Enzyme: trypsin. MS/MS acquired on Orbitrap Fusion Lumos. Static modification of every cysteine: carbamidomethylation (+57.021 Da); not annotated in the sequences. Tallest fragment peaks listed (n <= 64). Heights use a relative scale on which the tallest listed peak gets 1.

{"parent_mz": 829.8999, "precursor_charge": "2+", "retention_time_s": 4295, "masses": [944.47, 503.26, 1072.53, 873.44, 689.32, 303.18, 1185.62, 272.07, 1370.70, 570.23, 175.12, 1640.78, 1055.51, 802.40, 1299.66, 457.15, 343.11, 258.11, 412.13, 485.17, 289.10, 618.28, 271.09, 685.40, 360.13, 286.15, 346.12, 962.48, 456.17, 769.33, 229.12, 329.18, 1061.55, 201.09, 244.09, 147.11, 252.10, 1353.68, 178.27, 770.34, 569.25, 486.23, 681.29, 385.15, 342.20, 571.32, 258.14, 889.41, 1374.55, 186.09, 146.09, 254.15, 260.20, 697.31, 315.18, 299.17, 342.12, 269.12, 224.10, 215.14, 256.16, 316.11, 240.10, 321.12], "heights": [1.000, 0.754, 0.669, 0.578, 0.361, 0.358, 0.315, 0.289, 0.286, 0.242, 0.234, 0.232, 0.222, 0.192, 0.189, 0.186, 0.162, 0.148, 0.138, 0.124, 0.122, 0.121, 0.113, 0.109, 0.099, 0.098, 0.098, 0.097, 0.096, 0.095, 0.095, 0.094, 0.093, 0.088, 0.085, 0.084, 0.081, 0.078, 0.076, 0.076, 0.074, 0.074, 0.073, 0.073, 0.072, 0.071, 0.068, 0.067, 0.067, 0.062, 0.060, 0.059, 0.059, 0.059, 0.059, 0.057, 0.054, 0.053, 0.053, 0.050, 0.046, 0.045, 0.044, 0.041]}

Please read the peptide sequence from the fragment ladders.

The precursor sits at m/z 829.8999 with charge 2+, so the neutral mass is 1657.785 Da.

Beginning at water plus a proton (19.018), read the y ions from the C-terminus:
y1 175.12: +156.10 = R
y2 303.18: +128.06 = Q
y4 503.26: +200.08 = a mass that would fit A + E
y5 618.28: +115.02 = D
y6 689.32: +71.04 = A
y7 802.40: +113.08 = L/I
y8 873.44: +71.04 = A
y9 944.47: +71.03 = A
y10 1072.53: +128.06 = Q
y11 1185.62: +113.09 = L/I
y12 1299.66: +114.04 = N
y13 1370.70: +71.04 = A
How far from the last y ion to MH+? 288.09 = a mass that would fit C(+57.02) + Q

In the b series, reading runs from the N-terminus and begins at a proton (1.007):
b2 289.10: +288.09 = a mass that would fit C(+57.02) + Q
b3 360.13: +71.03 = A

Together the steps give [288.09 Da]ANLQAALAD[200.08 Da]QR, with each open stretch written as its mass. L = Leu or Ile.

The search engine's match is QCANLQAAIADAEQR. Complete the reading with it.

288.09 Da is QC[+57.0215], whose residues add up to 288.089.
200.08 Da is AE, whose residues add up to 200.080.
The peptide's calculated mass is 1657.784 Da.

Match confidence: 99%
Assigned peaks:
y1+: 175.12
int(AN): 186.09
int(AE): 201.09
int(EQ-H2O): 240.10
int(AAI): 256.16
int(EQ): 258.11
b2-H2O+: 271.09
b2-NH3+: 272.07
y2-NH3+: 286.15
b2+: 289.10
int(ANL): 299.17
y2+: 303.18
int(DAE): 316.11
b3-H2O+: 342.12
b3-NH3+: 343.11
int(CAN): 346.12
b3+: 360.13
b4-H2O+: 456.17
b4-NH3+: 457.15
y4-NH3+: 486.23
y4+: 503.26
b5-H2O+: 569.25
b5-NH3+: 570.23
y5+: 618.28
y6+: 689.32
b6-H2O+: 697.31
b7-NH3+: 769.33
y7+: 802.40
y8+: 873.44
y9+: 944.47
y10-NH3+: 1055.51
y10+: 1072.53
y11+: 1185.62
y12+: 1299.66
y13-NH3+: 1353.68
y13+: 1370.70